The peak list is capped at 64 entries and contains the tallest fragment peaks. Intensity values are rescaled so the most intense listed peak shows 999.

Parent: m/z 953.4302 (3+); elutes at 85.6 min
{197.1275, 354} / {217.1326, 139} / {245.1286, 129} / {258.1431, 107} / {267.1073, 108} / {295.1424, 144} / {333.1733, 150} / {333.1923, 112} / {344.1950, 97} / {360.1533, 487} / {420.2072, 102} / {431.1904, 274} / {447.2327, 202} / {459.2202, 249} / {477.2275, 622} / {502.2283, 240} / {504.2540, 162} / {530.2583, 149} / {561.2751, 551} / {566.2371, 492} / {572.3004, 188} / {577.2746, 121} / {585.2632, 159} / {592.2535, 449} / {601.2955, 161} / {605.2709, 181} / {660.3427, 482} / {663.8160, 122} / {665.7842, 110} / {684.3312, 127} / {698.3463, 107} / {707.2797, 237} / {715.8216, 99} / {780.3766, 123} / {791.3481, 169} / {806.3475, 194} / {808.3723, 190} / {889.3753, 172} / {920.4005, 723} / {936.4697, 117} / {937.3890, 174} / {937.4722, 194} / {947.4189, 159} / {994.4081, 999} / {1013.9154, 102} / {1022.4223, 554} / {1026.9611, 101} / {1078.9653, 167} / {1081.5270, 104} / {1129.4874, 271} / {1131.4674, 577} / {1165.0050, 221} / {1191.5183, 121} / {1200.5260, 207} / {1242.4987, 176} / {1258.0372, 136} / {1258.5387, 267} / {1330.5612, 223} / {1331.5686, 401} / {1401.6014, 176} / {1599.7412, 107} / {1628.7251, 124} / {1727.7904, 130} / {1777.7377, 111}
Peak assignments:
197.1275	b2
217.1326	internal PF-CO
245.1286	internal PF
258.1431	y2-H2O
267.1073	internal HE
333.1733	y3
344.1950	b3
360.1533	internal PFD
420.2072	y4
431.1904	internal PFDA
459.2202	b4
477.2275	y5
502.2283	internal PFDAA
530.2583	b5
566.2371	y11++
592.2535	y6
601.2955	b6
663.8160	b13++
665.7842	y13++
684.3312	b7-H2O
707.2797	y7
806.3475	y8
889.3753	y18++
920.4005	y27+++
937.3890	y9
947.4189	precursor-H2O+++
994.4081	y10
1013.9154	y20-NH3++
1022.4223	y20++
1026.9611	b20++
1078.9653	y21++
1081.5270	b10
1129.4874	y22++
1131.4674	y11
1165.0050	y23++
1191.5183	b23++
1200.5260	y24++
1242.4987	y12-NH3
1258.0372	y25++
1258.5387	y25++ 13C
1330.5612	y13
1331.5686	y26++
1401.6014	y14
1599.7412	b16
1727.7904	b17
1777.7377	y18
Ranking:
1. VPFDAATLHESSAMAAQHGMVDDGSGEK, probability 99%
Modified residues: none
Elemental formula: C119H184N34O44S2
Calculated monoisotopic mass: 2857.2647 Da
Error: +1.4 ppm
Bonds covered: 22 of 27
Protein: Gelsolin (GSN, A0A671YZN2)
Protein's organism: Sparus aurata

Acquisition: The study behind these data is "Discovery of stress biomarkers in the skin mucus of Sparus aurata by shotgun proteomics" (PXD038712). This one is from Sparus aurata. Experimental condition: material: skin mucus; treatment: hypoxia. Cleaved with trypsin. Spectra were acquired on Q Exactive.